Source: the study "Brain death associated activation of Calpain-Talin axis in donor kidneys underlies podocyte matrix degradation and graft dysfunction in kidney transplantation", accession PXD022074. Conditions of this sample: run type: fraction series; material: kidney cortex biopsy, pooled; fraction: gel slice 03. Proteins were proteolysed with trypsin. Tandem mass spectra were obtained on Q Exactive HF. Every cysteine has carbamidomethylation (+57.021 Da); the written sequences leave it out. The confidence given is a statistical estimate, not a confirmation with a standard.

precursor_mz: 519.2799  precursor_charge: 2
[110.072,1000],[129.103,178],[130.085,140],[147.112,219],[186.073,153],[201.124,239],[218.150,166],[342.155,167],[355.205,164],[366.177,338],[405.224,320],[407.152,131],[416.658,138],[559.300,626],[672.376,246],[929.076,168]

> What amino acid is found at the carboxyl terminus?
The residue is lysine (K).

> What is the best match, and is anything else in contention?
VEHIGFHAK (prob. 0.99)

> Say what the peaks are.
110.07: H immonium
129.10: y1-H2O
130.09: y1-NH3
147.11: y1
201.12: a2
218.15: y2
342.16: int(GFH)
355.21: y3
366.18: b3
405.22: y7²⁺
559.30: y5
672.38: y6

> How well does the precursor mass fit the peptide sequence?
Using the theoretical m/z of 519.2800, one obtains an error of -0.2 ppm.